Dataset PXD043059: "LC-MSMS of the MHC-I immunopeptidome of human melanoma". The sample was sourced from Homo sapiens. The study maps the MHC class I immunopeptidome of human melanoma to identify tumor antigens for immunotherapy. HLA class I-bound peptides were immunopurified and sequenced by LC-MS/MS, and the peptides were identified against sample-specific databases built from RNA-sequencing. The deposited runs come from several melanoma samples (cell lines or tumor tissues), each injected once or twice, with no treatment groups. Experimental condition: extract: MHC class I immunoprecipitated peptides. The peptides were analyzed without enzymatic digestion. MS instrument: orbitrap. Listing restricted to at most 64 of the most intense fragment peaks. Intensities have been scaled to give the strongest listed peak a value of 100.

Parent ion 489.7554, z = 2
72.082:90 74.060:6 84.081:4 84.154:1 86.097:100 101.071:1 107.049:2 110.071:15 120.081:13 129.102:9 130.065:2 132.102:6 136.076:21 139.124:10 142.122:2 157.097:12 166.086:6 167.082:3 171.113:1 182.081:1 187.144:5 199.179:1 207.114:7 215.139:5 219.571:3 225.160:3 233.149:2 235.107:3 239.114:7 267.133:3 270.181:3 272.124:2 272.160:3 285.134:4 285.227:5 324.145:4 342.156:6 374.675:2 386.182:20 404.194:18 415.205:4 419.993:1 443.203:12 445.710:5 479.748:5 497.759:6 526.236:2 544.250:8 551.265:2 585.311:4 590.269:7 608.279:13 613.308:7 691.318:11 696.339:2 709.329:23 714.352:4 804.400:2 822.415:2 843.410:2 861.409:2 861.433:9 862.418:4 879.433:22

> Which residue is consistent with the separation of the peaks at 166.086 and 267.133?
Taking the difference yields 101.047, in agreement with threonine (T), residue mass 101.048.

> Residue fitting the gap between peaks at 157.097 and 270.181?
The two peaks differ by 113.084; this matches leucine or isoleucine (L/I), residue mass 113.084.

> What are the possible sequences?
- VGLTGFHTF - 99%

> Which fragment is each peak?
72.082 imm. V; 74.060 imm. T; 86.097 imm. L/I; 110.071 imm. H; 120.081 imm. F; 129.102 a2; 157.097 b2; 166.086 y1; 171.113 internal GL; 187.144 internal LT-CO; 215.139 internal LT; 239.114 internal HT; 267.133 y2; 270.181 b3; 272.160 internal GLT; 285.134 internal FH; 342.156 internal GFH; 386.182 y3-H2O; 404.194 y3; 443.203 internal TGFH; 551.265 y4; 590.269 y5-H2O; 608.279 y5; 691.318 y6-H2O; 709.329 y6; 804.400 y7-H2O; 822.415 y7; 879.433 y8

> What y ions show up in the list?
y1, y2, y3, y4, y5, y6, y7 and y8.

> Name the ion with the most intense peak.
The identity of the m/z 86.097 peak is imm. L/I: the immonium ion of leucine or isoleucine.

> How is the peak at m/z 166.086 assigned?
mz=166.086; ion=y1; description=the last residue (F), charge 1+

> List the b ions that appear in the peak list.
b2 and b3.